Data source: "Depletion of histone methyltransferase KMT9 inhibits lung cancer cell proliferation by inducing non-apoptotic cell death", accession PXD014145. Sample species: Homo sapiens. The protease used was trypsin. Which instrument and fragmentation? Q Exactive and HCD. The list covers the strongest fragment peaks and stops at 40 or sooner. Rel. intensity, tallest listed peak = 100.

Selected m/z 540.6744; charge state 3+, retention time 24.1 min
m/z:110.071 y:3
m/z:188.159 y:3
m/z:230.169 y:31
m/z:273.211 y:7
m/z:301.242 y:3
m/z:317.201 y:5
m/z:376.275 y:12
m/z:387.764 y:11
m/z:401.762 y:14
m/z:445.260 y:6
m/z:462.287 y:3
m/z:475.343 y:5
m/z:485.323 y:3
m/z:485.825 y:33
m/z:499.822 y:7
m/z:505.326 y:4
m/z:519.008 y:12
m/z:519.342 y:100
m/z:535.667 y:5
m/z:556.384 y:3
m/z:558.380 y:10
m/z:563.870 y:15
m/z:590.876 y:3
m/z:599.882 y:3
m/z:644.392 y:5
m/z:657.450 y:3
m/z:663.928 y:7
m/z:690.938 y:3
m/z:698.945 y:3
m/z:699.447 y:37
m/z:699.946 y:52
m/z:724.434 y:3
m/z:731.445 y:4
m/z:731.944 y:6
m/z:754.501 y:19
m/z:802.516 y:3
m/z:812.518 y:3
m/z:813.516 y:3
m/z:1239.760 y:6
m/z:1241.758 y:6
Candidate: (+229.16)-SQK(+229.16)PVM(+15.99)VK(+229.16) (0.90)
Mods: a TMT 6/10/11-plex tag on the N-terminus, a TMT 6/10/11-plex tag on K3, oxidation on M6 and a TMT 6/10/11-plex tag on K8
Calculated monoisotopic mass: 1619.0049 Da
Mass error: -2.2 ppm
Intensity explained: 46%
Cleavages seen: 6 of 7
From protein: Large ribosomal subunit protein eL28 (RPL28, P46779)
Stretches of unproven order: P4-V5
Fragment assignments: 376.275 [y(1)], 475.343 [y(2)], 317.201 [b(1)], 445.260 [b(2)], 802.516 [b(3)], 401.762 [b(3)(2+)], 499.822 [b(5)(2+)], 558.380 [y(3)-CH4SO], 657.450 [y(4)-CH4SO], 754.501 [y(5)-CH4SO], 519.342 [precursor-CH4SO(3+)], 230.169 [intact tag]